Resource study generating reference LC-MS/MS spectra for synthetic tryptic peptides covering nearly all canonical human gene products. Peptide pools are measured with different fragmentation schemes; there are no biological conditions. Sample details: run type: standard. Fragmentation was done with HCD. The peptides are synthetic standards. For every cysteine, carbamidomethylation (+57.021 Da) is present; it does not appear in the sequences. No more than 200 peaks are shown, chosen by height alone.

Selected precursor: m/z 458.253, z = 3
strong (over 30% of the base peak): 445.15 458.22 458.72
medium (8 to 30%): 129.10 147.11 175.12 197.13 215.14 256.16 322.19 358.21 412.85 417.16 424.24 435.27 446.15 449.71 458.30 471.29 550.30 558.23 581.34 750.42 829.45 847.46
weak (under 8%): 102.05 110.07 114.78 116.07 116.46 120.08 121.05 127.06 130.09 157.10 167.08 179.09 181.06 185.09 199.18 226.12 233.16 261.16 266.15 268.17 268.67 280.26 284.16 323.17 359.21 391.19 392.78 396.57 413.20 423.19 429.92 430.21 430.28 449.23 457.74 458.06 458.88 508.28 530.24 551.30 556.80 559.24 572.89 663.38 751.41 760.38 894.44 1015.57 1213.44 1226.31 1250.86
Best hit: ELPSVPSLDLFR - 99%
Formula: C63H101N15O19
Share of listed intensity explained: 25%
Marked peaks: 102.05 -> a1; 120.08 -> Imm-F; 175.12 -> y1; 215.14 -> a2; 266.15 -> internal PSV-H2O; 284.16 -> internal PSV; 322.19 -> y2; 413.20 -> internal PSLD; 424.24 -> y7++; 435.27 -> y3; 508.28 -> b5-H2O; 550.30 -> y4; 551.30 -> y4 iso1; 556.80 -> y10-H2O++; 663.38 -> y5; 750.42 -> y6; 829.45 -> y7-H2O; 847.46 -> y7; 1015.57 -> y9-H2O